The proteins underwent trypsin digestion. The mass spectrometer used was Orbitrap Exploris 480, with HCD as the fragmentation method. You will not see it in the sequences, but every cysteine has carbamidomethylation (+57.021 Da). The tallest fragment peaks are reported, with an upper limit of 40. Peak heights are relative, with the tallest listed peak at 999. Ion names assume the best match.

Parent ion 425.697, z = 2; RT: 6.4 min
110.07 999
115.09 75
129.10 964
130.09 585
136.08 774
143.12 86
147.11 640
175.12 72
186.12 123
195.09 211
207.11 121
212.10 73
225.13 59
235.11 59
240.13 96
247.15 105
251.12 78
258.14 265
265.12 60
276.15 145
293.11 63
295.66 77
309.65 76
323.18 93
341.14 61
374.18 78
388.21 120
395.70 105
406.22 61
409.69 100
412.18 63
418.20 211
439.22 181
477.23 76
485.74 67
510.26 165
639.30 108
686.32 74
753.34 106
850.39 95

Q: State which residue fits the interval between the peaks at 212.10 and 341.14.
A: The gap comes to 129.04. The residue that fits is glutamate (E), residue mass 129.04.

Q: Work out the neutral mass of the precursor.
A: 849.379 Da, the result of (m/z minus 1.00728) times 2.

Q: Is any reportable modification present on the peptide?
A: The answer is no.

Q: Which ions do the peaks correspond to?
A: 147.11: y1+ | 276.15: y2+ | 439.22: y3+ | 510.26: y4+ | 639.30: y5+ | 753.34: y6+ | 212.10: b2+ | 341.14: b3+ | 412.18: b4+ | 129.10: y1-H2O+ | 130.09: y1-NH3+ | 258.14: y2-H2O+ | 850.39: precursor+ | 207.11: int AY-CO | 235.11: int AY | 265.12: int YE-CO | 293.11: int YE | 136.08: Imm-Y

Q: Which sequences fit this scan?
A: PNEAYEK
Match confidence: 90%

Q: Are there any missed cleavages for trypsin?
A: None.

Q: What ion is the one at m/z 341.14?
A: Peak m/z 341.14 -> b3+: the first 3 residues (PNE), charge 1+.

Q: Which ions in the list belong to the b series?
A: b2, b3 and b4.